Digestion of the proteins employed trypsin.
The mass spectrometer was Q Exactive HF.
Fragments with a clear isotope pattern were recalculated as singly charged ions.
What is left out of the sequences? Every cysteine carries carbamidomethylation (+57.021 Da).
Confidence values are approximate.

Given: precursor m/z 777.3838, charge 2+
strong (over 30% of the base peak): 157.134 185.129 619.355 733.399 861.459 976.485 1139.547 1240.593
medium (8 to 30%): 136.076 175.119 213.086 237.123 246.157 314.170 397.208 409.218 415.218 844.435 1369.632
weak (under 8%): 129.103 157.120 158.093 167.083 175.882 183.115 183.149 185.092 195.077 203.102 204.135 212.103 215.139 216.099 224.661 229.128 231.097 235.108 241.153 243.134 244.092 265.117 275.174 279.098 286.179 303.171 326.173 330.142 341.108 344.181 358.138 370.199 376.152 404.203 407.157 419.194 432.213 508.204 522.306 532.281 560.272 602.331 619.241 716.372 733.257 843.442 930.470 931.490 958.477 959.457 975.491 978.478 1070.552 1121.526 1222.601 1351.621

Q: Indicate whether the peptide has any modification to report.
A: Yes. Modification entry: deamidation on N6.

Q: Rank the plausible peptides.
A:
1. ALETYN(deam)QNPLYAR, 99%

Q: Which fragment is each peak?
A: 136.076 immonium Y, 157.134 a2, 158.093 y1-NH3, 175.119 y1, 185.129 b2, 203.102 internal ET-CO, 212.103 internal NP, 213.086 internal ET-H2O, 215.139 internal LE-CO, 216.099 internal N(deam)Q-CO, 229.128 y2-NH3, 231.097 internal ET, 235.108 internal YA, 237.123 internal TY-CO, 243.134 internal LE, 244.092 internal N(deam)Q, 246.157 y2, 265.117 internal TY, 279.098 internal YN(deam), 286.179 a3, 314.170 b3, 326.173 internal LET-H2O, 344.181 internal LET, 358.138 internal N(deam)QN, 397.208 b4-H2O, 407.157 internal YN(deam)Q, 409.218 y3, 415.218 b4, 508.204 internal TYN(deam)Q, 522.306 y4, 560.272 b5-H2O, 602.331 y5-NH3, 619.355 y5, 716.372 y6-NH3, 733.399 y6, 844.435 y7-NH3, 861.459 y7, 959.457 y8-NH3, 976.485 y8, 1139.547 y9, 1240.593 y10, 1351.621 y11-H2O, 1369.632 y11

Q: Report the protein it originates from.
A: Superoxide dismutase (BJF96_g6510, A0A2J8FSM9), residues 42 to 54.

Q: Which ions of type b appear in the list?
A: b2, b3 and b4.

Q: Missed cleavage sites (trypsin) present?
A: No missed sites.

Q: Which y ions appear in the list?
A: y1, y2, y3, y4, y5, y6, y7, y8, y9, y10 and y11.